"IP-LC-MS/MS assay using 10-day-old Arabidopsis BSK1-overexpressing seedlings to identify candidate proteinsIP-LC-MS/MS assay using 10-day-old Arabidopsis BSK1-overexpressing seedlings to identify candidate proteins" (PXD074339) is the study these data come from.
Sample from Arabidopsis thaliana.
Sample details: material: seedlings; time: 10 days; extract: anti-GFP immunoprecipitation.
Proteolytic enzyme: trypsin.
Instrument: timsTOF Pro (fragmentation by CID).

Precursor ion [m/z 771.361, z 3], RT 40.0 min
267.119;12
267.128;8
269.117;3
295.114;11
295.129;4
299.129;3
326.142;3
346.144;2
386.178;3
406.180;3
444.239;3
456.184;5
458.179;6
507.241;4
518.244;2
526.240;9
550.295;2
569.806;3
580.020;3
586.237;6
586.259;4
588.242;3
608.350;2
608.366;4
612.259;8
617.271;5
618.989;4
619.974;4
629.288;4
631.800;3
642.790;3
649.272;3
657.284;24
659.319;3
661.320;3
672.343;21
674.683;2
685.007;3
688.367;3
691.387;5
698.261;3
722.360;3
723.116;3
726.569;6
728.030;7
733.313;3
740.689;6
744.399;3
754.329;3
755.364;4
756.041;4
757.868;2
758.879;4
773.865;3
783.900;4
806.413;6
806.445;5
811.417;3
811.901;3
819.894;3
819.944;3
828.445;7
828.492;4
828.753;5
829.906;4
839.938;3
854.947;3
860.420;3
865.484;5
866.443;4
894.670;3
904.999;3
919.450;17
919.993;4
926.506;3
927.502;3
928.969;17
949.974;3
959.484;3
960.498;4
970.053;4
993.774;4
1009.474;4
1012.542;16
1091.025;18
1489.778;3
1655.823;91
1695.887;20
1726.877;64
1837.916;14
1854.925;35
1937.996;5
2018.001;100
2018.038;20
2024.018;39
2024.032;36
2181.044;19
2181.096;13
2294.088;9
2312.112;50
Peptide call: MYYQAPSEFGFGKN(+0.98)GEMVKK
Match probability: 0.80
Measured neutral mass: 2311.061 Da
Fragment ions:
267.119 a2
295.114 b2
458.179 b3
569.806 y10^2+
586.237 b4
657.284 b5
691.387 y6
754.329 b6
806.413 y7
819.894 y15-NH3^2+
919.450 y17-NH3^2+
1091.025 y19^2+
1655.823 y15
1726.877 y16
1837.916 y17-NH3
1854.925 y17
2018.001 y18
2181.044 y19